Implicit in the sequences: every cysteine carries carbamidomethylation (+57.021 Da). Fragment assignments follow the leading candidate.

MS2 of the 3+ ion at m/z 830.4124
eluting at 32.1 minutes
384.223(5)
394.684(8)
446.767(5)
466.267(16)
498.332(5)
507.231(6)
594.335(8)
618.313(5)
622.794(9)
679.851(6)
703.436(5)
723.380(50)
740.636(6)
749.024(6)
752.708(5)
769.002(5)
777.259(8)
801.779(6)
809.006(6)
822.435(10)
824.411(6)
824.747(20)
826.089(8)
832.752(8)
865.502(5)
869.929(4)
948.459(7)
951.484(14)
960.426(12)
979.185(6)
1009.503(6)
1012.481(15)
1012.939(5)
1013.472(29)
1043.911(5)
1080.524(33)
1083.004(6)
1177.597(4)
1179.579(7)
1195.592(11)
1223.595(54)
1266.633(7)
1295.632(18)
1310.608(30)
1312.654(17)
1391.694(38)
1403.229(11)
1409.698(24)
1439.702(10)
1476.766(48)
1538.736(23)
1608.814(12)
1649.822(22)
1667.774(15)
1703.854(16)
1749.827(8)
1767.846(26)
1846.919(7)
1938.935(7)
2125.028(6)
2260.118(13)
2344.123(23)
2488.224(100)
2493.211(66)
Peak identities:
466.27,y4
594.34,y5 +Q
723.38,y6 +E
822.44,y7 +V
951.48,y8 +E
1080.52,y9 +E
1179.58,y10 +V
1266.63,y11 +S
1476.77,y13 +PL
2260.12,y20
1013.47,b9
507.23,b9^2
1223.60,b11 +PL
1310.61,b12 +S
1409.70,b13 +V
1538.74,b14 +E
1667.77,b15 +E
948.46,b17^2 +VE
1012.48,b18^2 +Q
2125.03,b19 +T
1391.69,b13-18
1749.83,b16-17
824.41,precursor-18^3
824.75,precursor-17^3
Likeliest peptide: TQQDKDAPEPLSVEEVEQTFAK
Probability: 99%
Next best: -
Molecular formula: C107H169N27O41; Monoisotopic mass: 2488.1969 Da; Precursor mass error: +7.4 ppm; Backbone bonds with an ion: 11 of 21; Observed mass: 2488.215 Da; Residues whose order the peaks leave open: T1-Q2, Q3-E9, P10-L11, F20-K22

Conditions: Sample from Phytophthora nicotianae. Proteins were proteolysed with trypsin. The measurements were made on timsTOF Pro.